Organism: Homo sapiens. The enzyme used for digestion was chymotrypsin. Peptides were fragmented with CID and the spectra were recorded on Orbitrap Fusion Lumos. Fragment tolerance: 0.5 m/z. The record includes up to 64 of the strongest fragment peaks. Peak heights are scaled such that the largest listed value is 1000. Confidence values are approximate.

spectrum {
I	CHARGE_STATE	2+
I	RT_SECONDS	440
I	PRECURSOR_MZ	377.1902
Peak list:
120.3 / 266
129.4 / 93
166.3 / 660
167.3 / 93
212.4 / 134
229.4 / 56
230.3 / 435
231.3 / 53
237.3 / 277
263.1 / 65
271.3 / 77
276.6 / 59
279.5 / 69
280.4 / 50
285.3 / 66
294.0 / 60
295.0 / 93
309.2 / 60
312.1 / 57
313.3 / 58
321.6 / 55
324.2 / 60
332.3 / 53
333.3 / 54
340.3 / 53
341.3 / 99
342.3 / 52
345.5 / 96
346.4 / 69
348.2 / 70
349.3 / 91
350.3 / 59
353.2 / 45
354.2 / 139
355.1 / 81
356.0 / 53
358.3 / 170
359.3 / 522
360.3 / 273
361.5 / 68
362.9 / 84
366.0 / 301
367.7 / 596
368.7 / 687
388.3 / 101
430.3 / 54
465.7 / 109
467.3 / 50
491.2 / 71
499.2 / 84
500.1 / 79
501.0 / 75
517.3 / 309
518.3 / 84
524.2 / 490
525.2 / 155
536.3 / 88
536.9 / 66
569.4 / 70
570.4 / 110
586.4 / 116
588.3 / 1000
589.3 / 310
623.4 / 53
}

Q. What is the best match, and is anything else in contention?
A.
1. TKSAEAF [95%]

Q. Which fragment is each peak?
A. 120.3 (F immonium); 166.3 (y1); 212.4 (b2-H2O); 230.3 (b2); 237.3 (y2); 295.0 (b6++); 348.2 (y3-H2O); 366.0 (y3); 368.7 (prec-H2O++); 388.3 (b4); 499.2 (b5-H2O); 517.3 (b5); 518.3 (b5 M+1); 524.2 (y5); 525.2 (y5 M+1); 570.4 (b6-H2O); 588.3 (b6); 589.3 (b6 M+1)